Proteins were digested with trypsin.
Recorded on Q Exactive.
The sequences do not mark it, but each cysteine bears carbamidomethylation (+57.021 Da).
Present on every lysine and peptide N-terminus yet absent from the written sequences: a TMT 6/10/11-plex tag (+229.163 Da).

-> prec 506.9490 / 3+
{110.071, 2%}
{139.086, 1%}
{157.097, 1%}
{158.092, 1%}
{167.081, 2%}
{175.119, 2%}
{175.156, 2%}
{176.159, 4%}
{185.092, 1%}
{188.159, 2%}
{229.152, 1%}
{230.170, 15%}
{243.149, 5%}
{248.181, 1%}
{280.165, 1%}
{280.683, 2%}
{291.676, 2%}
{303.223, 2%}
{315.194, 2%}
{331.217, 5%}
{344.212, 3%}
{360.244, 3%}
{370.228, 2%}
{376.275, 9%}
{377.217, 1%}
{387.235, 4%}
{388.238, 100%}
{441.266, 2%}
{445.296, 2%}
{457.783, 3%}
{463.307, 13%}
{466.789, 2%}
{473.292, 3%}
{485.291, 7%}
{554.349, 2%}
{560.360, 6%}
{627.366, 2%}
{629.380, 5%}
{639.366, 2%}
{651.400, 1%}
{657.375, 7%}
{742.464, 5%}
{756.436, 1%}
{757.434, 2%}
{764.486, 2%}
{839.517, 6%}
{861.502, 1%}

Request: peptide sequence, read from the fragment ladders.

The precursor ion at m/z 506.9490 carries charge 3+, so its neutral mass is 1517.825 Da.

y ladder from the C-terminus, baseline water + proton = 19.018:
y1 376.275: +357.257 = K(+229.16)
y2 463.307: +87.032 = S
y3 560.360: +97.053 = P
Gap from the last y ion to MH+: 958.47 = a gap that this step does not resolve

The b-ion series, read from the N-terminus, with a start of 1.007 (one proton):
b1 331.217: +330.210 = T with the terminal +229.16
b2 388.238: +57.021 = G
b3 485.291: +97.053 = P

From b 485.291, y 560.360 and the neutral mass: 474.19 = a gap that this step does not resolve

Result: TGP[474.19]PSK, incomplete where a mass is shown.

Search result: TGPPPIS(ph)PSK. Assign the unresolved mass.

- PPIS(ph): calculated 474.188, observed 474.19
The whole peptide comes to 1517.826 Da, against 1517.825 measured.

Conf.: 99%
Assignments:
y1	376.28
y2	463.31
y3	560.36
y3(2+)	280.68
b1	331.22
b2	388.24
b3	485.29
y2-18	445.30
y4-98	629.38
y4-98(2+)	315.19
y5-98	742.46
y6-98	839.52
b2-18	370.23
b7-98	861.50
a1	303.22
a2	360.24
int PS-28	157.10
int PS-18	167.08
int PS	185.09
cleaved tag	230.17